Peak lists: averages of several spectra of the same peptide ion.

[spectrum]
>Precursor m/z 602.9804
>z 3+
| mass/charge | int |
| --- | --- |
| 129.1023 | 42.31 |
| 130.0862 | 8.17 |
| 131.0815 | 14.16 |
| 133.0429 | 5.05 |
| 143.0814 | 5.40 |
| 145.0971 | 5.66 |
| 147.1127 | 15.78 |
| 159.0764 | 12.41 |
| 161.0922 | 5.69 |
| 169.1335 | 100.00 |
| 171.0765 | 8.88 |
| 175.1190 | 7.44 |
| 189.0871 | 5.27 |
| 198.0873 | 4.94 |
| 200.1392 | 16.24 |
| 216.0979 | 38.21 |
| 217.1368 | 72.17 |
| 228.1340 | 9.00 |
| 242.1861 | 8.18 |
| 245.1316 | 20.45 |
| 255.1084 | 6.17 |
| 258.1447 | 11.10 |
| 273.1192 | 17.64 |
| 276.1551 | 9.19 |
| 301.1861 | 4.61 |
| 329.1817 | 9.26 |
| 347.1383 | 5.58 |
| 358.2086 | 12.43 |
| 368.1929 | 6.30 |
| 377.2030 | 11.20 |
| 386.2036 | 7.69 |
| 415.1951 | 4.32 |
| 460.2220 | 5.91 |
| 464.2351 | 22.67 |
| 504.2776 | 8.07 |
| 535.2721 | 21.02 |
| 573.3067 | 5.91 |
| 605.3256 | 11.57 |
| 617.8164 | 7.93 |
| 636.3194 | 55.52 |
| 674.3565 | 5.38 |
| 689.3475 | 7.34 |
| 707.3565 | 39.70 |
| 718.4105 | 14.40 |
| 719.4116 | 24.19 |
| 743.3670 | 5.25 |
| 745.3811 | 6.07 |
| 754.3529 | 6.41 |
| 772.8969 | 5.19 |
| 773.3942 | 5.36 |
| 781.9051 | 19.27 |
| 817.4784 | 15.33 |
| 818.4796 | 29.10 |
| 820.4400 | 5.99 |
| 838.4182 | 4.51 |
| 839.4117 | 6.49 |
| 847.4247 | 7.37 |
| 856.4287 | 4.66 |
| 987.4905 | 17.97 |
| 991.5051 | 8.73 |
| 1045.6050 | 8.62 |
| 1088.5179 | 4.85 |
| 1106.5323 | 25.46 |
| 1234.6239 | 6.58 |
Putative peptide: LMTNLKN[+0.9840]GNLATASTEK 98%
Theoretical neutral mass: 1805.9193 Da
Explained intensity: 66%
Protein match: Hydrogenase-1 large chain (hyaB, P0ACD8)
Position in protein: 473-489
Taxon: Escherichia coli
Stretches of unproven order: T3-N4, G8-N9
Peak labels:
m/z 147.1127: y1
m/z 276.1551: y2
m/z 377.2030: y3
m/z 464.2351: y4
m/z 535.2721: y5
m/z 636.3194: y6
m/z 707.3565: y7
m/z 820.4400: y8
m/z 991.5051: y10
m/z 1106.5323: y11
m/z 1234.6239: y12
m/z 617.8164: y12++
m/z 674.3565: y13++
m/z 781.9051: y15++
m/z 847.4247: y16++
m/z 245.1316: b2
m/z 460.2220: b4
m/z 573.3067: b5
m/z 987.4905: b9
m/z 129.1023: y1-H2O
m/z 130.0862: y1-NH3
m/z 258.1447: y2-H2O
m/z 689.3475: y7-H2O
m/z 1088.5179: y11-H2O
m/z 772.8969: y15-H2O++
m/z 773.3942: y15-NH3++
m/z 838.4182: y16-H2O++
m/z 856.4287: b8-NH3
m/z 217.1368: a2
m/z 131.0815: AS-CO internal
m/z 159.0764: AS internal
m/z 161.0922: ST-CO internal
m/z 171.0765: ST-H2O internal
m/z 189.0871: ST internal
m/z 198.0873: TN-H2O internal
m/z 200.1392: NL-CO internal
m/z 216.0979: TN internal
m/z 228.1340: NL internal
m/z 242.1861: LK internal
m/z 329.1817: TNL internal
m/z 347.1383: MTN internal
m/z 415.1951: KN[+0.9840]GN internal

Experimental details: The specimen is from Escherichia coli. Note that fragmentation was by HCD.